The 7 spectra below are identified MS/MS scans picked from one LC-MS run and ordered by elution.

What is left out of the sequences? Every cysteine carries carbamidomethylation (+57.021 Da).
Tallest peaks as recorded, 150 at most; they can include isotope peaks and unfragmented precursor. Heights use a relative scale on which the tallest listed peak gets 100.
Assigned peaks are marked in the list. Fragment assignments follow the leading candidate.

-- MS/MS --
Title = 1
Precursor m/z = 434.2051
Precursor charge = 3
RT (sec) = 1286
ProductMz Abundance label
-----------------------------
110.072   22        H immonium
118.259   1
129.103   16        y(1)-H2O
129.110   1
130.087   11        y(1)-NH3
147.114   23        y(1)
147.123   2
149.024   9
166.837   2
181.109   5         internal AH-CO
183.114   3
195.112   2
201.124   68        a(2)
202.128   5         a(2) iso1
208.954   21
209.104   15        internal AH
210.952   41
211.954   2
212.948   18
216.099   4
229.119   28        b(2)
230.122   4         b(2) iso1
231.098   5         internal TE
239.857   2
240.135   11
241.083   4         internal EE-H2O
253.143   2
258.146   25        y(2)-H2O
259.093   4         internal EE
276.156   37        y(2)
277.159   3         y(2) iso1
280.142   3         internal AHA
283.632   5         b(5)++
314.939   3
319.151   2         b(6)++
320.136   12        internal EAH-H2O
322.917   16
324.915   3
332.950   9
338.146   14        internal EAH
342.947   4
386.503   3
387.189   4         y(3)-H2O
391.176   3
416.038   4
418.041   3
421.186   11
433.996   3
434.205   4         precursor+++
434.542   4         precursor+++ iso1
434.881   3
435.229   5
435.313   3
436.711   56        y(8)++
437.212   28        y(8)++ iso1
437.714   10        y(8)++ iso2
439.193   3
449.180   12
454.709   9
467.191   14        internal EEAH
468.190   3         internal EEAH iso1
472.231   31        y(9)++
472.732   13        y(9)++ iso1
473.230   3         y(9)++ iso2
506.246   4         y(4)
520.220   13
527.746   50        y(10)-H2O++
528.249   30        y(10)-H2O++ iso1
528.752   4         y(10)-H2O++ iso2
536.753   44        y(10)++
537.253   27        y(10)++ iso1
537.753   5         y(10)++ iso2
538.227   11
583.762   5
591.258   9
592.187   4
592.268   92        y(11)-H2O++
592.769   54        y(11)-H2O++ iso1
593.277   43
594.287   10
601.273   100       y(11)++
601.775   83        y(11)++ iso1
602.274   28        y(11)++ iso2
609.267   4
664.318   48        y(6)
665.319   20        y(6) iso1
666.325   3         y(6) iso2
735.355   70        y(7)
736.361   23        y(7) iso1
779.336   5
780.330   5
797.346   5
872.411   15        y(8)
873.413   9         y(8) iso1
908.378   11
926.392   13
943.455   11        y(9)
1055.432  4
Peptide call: VEEAHAASTEEK
Est. probability: 99%
Matched intensity: 77%
Bond coverage: 9 of 11
Precursor neutral mass: 1299.593 Da

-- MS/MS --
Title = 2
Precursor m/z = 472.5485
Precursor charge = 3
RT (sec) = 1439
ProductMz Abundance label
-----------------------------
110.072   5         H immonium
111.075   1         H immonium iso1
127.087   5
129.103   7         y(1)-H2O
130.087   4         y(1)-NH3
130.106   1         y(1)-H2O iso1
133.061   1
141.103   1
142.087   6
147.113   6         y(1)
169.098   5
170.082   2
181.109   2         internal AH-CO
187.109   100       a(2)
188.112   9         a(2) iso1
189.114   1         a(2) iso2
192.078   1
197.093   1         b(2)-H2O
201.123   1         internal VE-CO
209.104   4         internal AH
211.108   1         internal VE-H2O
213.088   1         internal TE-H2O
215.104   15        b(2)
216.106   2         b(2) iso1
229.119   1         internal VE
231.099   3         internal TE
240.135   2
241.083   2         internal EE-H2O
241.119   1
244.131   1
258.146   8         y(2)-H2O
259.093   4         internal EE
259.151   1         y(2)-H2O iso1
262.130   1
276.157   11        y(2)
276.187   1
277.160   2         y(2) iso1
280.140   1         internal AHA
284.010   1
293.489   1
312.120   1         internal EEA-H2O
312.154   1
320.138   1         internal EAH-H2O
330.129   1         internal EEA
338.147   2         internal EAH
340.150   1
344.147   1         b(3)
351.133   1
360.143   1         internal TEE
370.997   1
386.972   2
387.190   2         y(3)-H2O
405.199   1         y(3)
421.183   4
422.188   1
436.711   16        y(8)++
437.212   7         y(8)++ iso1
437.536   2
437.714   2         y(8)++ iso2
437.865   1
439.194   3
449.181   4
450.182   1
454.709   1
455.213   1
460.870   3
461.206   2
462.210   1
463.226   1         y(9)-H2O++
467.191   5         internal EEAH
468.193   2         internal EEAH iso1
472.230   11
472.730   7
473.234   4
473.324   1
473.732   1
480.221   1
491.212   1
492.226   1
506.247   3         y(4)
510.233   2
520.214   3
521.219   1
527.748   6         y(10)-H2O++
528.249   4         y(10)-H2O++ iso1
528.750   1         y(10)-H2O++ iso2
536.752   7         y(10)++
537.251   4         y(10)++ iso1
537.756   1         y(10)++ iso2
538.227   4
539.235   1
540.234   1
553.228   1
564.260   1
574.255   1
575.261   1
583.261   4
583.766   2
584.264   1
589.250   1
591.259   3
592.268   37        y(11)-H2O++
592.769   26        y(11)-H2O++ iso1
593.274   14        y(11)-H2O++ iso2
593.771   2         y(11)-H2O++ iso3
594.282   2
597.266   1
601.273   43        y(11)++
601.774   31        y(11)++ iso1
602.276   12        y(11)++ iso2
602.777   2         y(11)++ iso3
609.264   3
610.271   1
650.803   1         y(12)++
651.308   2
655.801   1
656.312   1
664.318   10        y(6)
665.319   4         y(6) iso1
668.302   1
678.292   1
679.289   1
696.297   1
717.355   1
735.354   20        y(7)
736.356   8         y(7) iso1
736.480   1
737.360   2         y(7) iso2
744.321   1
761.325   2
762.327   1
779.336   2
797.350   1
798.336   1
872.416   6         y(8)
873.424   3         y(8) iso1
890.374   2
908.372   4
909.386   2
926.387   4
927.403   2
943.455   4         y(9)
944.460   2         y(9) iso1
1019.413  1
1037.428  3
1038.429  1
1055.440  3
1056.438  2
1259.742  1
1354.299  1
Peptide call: DVEEAHAASTEEK
Est. probability: 99%
Matched intensity: 77%
Bond coverage: 11 of 12
Precursor neutral mass: 1414.624 Da

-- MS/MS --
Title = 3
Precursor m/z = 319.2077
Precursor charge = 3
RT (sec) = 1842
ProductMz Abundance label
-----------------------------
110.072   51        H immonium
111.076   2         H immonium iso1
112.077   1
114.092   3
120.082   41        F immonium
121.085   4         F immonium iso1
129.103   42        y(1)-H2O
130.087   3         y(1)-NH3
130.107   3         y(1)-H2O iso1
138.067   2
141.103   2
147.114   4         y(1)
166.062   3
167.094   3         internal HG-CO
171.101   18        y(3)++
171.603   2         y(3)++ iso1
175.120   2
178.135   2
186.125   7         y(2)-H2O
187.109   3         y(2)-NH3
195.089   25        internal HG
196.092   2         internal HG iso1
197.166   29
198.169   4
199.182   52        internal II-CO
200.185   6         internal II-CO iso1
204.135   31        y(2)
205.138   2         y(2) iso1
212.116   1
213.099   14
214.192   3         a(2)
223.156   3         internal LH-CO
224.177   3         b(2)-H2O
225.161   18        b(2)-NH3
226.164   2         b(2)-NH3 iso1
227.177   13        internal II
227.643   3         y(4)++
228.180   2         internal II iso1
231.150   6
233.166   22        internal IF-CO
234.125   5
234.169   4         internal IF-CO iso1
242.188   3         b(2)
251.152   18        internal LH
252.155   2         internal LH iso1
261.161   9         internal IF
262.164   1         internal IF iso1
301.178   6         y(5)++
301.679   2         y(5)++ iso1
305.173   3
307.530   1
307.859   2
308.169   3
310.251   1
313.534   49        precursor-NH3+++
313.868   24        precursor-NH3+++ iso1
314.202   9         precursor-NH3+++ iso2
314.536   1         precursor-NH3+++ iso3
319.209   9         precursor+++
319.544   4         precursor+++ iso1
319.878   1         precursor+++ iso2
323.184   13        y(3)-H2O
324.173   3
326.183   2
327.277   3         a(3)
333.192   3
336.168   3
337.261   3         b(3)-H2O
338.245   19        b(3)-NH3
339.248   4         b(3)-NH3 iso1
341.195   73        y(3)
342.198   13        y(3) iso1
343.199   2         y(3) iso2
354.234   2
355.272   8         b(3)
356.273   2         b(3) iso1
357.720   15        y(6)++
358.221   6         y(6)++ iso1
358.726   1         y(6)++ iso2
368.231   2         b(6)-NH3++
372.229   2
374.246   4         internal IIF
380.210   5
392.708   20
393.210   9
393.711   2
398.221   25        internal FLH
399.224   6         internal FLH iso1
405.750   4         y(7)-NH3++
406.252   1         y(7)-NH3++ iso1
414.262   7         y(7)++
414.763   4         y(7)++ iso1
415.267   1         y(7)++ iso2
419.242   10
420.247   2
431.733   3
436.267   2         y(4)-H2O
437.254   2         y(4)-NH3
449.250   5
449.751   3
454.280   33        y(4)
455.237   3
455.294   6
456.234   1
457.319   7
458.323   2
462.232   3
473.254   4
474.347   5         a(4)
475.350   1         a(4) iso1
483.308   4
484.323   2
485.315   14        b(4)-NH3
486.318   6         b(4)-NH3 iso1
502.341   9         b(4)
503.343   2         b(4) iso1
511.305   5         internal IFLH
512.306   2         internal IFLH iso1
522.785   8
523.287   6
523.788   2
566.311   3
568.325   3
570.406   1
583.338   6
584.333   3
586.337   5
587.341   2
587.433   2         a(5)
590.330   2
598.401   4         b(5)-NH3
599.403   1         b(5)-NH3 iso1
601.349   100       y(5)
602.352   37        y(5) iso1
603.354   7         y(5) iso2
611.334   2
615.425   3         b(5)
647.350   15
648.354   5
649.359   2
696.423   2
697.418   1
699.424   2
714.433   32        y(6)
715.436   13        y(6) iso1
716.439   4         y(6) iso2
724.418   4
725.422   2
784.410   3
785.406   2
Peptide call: KIIFLHGK
Est. probability: 99%
Matched intensity: 79%
Bond coverage: 7 of 7
Precursor neutral mass: 954.601 Da

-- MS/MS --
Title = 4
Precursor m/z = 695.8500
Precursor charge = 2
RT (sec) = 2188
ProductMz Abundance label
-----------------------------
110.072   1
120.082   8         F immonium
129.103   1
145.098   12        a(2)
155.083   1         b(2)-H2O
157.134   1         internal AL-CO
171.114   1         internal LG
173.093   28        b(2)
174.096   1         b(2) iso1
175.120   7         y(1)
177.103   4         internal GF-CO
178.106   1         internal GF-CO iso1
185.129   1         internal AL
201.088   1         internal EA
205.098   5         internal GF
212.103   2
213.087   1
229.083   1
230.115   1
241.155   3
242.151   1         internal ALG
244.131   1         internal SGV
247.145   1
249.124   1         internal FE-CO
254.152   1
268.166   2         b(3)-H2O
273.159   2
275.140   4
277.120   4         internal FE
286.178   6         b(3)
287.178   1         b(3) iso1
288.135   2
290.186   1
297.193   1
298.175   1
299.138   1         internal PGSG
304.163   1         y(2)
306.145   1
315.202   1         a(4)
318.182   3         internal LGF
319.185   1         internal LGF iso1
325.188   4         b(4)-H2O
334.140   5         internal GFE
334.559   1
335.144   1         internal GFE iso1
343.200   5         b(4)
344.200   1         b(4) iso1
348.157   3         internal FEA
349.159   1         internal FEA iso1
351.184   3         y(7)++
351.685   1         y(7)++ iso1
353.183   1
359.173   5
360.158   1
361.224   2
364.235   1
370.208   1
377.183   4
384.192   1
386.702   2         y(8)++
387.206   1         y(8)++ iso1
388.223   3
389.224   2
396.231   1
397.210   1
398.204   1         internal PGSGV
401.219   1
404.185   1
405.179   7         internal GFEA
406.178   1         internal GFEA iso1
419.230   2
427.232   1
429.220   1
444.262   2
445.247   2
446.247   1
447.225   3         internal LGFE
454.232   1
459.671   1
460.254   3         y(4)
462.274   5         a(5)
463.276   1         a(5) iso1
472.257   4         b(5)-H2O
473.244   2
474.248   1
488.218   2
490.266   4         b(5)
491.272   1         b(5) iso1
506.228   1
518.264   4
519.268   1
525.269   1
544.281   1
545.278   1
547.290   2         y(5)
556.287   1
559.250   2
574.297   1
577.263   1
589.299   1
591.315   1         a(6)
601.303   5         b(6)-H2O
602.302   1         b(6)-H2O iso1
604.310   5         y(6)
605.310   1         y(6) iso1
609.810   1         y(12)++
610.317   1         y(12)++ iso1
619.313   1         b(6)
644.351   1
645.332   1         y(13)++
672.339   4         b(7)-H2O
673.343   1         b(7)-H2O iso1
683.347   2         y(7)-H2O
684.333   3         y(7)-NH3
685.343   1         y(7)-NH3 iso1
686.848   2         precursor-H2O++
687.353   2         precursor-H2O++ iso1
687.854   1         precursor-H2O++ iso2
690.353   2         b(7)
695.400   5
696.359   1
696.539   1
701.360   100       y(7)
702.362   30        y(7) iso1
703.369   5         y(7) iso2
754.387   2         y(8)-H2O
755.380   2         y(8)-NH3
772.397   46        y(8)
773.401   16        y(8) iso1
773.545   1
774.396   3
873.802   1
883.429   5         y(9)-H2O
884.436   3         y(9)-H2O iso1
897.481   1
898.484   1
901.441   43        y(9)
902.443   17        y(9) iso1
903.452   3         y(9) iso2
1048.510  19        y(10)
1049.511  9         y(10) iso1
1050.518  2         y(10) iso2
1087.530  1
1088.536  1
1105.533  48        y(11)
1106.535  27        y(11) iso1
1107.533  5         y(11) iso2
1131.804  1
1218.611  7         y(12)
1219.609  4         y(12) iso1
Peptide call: TALGFEAPGSGVER
Est. probability: 99%
Matched intensity: 87%
Bond coverage: 12 of 13
Precursor neutral mass: 1389.685 Da

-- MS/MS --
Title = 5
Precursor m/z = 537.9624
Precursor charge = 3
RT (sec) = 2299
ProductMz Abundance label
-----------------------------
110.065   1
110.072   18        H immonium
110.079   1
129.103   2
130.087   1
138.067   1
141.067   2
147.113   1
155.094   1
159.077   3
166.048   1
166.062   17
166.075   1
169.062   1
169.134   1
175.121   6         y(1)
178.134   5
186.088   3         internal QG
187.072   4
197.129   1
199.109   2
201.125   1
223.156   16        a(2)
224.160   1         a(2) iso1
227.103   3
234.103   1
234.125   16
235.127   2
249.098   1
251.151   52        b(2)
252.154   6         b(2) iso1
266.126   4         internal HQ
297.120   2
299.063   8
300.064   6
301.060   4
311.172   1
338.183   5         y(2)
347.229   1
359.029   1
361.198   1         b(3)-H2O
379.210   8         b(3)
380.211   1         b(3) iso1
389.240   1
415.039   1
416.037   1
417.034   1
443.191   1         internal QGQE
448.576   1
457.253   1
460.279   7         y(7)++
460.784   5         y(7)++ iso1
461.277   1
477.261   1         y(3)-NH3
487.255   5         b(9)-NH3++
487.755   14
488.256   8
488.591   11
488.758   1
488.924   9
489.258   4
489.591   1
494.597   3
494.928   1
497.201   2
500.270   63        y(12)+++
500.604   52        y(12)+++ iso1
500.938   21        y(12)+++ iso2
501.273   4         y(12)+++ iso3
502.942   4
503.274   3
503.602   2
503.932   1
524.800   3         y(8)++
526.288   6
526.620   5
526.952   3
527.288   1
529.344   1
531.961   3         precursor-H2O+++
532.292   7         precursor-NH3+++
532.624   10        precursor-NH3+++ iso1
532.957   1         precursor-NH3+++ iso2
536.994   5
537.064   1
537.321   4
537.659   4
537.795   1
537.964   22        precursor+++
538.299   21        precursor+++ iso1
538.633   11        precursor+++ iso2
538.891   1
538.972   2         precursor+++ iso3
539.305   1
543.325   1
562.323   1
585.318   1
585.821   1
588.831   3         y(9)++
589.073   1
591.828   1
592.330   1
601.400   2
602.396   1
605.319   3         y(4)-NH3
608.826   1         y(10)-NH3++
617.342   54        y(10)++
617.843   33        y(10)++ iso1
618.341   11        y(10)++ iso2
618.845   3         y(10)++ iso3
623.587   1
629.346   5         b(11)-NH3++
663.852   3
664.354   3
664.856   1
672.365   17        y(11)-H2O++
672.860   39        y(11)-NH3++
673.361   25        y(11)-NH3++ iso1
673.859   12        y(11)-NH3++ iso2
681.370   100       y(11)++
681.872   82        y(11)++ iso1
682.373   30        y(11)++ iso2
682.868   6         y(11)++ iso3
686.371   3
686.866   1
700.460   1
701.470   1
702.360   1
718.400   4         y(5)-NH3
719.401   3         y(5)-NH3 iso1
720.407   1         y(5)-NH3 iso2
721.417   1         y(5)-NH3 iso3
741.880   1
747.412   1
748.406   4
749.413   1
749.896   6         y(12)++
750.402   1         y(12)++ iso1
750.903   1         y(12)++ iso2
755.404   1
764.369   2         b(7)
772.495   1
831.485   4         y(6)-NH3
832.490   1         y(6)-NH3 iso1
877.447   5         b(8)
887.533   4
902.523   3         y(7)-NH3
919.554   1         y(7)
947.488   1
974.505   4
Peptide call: LHQGQEAILQRYR
Est. probability: 99%
Matched intensity: 78%
Bond coverage: 10 of 12
Precursor neutral mass: 1610.865 Da

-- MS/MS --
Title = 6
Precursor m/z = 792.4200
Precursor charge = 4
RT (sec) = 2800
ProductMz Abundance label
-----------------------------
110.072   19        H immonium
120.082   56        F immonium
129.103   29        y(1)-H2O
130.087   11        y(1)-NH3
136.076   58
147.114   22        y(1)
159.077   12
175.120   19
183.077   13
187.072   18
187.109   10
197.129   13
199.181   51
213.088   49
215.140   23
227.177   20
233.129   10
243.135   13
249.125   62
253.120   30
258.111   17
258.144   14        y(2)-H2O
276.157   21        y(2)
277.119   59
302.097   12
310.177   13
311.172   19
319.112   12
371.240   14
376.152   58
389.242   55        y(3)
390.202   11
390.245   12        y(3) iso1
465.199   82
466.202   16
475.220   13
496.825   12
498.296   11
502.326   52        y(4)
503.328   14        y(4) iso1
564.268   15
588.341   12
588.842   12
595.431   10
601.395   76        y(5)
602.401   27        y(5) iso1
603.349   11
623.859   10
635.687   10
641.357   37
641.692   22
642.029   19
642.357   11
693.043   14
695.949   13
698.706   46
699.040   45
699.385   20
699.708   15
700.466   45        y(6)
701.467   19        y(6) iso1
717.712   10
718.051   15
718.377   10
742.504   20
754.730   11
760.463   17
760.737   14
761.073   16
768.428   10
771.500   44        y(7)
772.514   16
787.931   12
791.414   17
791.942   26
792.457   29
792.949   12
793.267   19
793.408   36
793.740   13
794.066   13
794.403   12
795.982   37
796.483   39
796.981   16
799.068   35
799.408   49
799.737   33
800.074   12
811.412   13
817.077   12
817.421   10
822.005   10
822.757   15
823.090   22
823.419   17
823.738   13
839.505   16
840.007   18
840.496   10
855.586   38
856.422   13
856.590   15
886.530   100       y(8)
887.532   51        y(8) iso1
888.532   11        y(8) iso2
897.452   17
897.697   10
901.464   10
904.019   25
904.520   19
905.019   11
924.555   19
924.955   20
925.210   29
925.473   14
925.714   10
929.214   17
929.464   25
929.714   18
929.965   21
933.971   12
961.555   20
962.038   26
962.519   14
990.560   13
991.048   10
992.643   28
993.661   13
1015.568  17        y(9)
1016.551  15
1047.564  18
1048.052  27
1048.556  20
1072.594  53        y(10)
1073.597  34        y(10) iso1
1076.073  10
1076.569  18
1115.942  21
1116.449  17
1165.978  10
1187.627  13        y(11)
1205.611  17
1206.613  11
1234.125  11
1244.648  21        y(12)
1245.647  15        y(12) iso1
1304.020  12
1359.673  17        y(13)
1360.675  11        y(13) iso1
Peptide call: (ac)-RDKIIFLHGKVNEASGDGDGEDAVVILEK
Est. probability: 85%
Matched intensity: 26%
Bond coverage: 13 of 28
Precursor neutral mass: 3165.651 Da

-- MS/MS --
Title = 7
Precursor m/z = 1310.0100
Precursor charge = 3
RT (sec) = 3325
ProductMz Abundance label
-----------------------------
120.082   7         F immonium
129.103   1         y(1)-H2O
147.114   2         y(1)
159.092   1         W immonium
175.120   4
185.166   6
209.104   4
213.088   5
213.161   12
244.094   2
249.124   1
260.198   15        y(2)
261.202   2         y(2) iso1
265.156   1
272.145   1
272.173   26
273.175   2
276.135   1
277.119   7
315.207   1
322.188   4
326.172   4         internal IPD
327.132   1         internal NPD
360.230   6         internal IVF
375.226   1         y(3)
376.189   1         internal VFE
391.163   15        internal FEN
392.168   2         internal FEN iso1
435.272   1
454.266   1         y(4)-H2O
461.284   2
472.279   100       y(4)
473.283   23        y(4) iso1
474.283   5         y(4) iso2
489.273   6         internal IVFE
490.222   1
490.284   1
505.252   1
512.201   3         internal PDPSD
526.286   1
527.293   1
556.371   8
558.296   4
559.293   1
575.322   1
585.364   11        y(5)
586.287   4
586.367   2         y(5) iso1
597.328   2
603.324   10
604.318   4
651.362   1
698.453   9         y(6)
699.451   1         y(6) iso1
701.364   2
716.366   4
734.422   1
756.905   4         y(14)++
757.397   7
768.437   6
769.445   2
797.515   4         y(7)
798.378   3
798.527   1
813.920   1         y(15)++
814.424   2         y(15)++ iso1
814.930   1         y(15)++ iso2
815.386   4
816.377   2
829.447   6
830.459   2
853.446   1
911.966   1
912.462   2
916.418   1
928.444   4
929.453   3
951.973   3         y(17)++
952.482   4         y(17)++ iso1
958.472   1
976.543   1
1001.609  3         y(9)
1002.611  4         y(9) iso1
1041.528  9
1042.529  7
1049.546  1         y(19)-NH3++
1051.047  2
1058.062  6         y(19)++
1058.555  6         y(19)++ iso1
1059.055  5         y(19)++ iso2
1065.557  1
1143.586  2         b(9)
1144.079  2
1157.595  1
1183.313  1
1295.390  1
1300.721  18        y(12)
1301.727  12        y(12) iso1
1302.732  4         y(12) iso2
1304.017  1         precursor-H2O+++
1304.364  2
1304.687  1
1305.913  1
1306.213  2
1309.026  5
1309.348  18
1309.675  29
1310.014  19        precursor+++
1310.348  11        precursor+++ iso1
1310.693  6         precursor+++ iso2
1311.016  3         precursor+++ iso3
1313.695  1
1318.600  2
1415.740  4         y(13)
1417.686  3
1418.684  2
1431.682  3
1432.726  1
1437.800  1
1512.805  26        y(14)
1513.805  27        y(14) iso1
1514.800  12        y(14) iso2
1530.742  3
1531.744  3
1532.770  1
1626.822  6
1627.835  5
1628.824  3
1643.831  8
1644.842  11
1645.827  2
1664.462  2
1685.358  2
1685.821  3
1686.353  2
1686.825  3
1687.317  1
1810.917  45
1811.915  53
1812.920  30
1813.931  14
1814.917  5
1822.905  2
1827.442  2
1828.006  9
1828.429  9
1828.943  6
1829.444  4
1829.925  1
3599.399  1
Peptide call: (pyro)-QWVYNILDKKAEADRIVFENPDPSDGFVLIPDLK
Est. probability: 90%
Matched intensity: 45%
Bond coverage: 15 of 33
Precursor neutral mass: 3927.008 Da

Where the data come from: The sample analysed here came from Homo sapiens. The peptide ions were fragmented by HCD.